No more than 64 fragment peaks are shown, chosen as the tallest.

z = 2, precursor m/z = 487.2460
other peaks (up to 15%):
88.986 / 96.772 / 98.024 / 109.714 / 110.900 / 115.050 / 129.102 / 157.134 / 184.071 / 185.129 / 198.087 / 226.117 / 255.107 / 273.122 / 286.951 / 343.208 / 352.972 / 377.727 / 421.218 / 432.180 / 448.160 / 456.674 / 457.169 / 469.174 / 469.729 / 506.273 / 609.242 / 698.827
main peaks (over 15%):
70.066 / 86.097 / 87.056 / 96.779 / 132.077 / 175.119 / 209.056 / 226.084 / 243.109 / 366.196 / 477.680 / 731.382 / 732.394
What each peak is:
m/z 175.119: y1
m/z 343.208: y3
m/z 506.273: y4
m/z 731.382: y6
m/z 366.196: y6++
m/z 243.109: b2
m/z 226.084: b2-NH3
m/z 87.056: a1
m/z 226.117: internal QP
m/z 70.066: imm. P
Candidates, best first: {"NQPQYPAR": "98%"}
Elemental formula: C42H64N14O13
Share of listed intensity explained: 44%
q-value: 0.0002
Protein: Protein TonB (tonB, P02929)
Observed mass: 972.477 Da
Order not fixed by the main ion series: N1-Q2, P3-Q4, P6-A7

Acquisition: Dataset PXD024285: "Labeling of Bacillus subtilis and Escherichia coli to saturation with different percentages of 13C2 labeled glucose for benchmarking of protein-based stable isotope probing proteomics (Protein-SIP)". The study's record names Escherichia coli and Bacillus subtilis subsp. subtilis 6051-HGW. Digest: trypsin. Instrument used: Q Exactive Plus. Fragmentation used: HCD.